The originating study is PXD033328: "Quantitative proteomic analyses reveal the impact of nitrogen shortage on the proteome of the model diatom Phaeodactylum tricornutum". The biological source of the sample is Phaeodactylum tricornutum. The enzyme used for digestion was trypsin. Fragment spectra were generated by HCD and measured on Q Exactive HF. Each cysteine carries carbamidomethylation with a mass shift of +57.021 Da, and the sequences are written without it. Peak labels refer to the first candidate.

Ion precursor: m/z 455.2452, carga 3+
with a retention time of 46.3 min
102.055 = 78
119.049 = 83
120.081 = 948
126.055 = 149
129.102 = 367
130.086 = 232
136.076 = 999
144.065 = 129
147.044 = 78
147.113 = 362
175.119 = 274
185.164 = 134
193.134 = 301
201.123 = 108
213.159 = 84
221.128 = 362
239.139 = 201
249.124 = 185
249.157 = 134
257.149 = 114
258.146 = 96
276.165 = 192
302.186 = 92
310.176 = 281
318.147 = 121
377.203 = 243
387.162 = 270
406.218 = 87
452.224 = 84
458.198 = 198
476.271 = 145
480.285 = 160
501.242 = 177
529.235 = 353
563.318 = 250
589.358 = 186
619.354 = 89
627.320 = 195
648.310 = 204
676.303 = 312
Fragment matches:
imm E: 102.055
imm F: 120.081
y1-H2O: 129.102
y1-NH3: 130.086
y1: 147.113
y2-H2O: 258.146
y3: 377.203
b3: 387.162
b4: 458.198
y4: 476.271
y9-H2O++: 480.285
a5: 501.242
b5: 529.235
y5: 589.358
a6: 648.310
b6: 676.303
First choice: RDDAAFVLVTEK (confidence 99%)
Precursor error: -0.4 ppm | Cleavages seen: 8 of 11 | Species: Phaeodactylum tricornutum | Neutral mass: 1362.714 Da | Order not fixed by the main ion series: R1-D3, T10-E11